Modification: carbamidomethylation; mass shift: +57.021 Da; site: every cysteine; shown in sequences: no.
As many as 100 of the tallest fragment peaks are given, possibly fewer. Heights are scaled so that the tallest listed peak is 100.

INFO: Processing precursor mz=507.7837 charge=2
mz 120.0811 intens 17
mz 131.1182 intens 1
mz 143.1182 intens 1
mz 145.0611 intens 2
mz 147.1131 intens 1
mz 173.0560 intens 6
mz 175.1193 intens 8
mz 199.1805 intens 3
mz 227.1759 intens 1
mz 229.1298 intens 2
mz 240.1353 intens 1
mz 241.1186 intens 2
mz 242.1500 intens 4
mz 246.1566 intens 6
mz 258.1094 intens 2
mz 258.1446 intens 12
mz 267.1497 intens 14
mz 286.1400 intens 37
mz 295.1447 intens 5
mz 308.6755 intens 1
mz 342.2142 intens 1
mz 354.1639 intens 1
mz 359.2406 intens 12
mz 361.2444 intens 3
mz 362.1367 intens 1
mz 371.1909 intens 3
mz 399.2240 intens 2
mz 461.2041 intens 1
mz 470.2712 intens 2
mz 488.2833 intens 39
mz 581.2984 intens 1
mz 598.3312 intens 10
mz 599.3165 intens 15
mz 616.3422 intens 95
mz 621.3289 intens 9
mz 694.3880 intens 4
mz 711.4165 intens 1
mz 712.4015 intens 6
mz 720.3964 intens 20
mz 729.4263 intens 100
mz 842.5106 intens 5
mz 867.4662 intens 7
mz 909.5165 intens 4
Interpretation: DGLLQELAR, probability 99%
Modified residues: none
Mass error: +2.3 ppm
Matched intensity: 80%
Protein match: Nuclear protein localization protein 4 homolog isoform X1 (LOC113494870, A0A7E5VLJ8)
Species: Trichoplusia ni
Observed mass: 1013.553 Da
Stretches of unproven order: D1-G2
What each peak is: 175.12 = y1, 246.16 = y2, 359.24 = y3, 488.28 = y4, 616.34 = y5, 308.68 = y5^2+, 729.43 = y6, 842.51 = y7, 173.06 = b2, 286.14 = b3, 399.22 = b4, 229.13 = y2-NH3, 342.21 = y3-NH3, 470.27 = y4-H2O, 598.33 = y5-H2O, 599.32 = y5-NH3, 711.42 = y6-H2O, 712.40 = y6-NH3, 145.06 = a2, 258.14 = a3, 199.18 = internal LL-CO, 227.18 = internal LL, 242.15 = internal LQ, 258.11 = internal QE, 371.19 = internal LQE

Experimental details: The study covers Spodoptera frugiperda and Trichoplusia ni. Conditions of this sample: strain: High Five; material: cells; extract: tryptic peptides, high pH reversed-phase prefractionated; method: MaxQuant Andromeda peak list, HCD FTMS. The peptides result from digestion with trypsin. Fragment peaks have been charge-reduced to 1+ wherever their charge could be determined.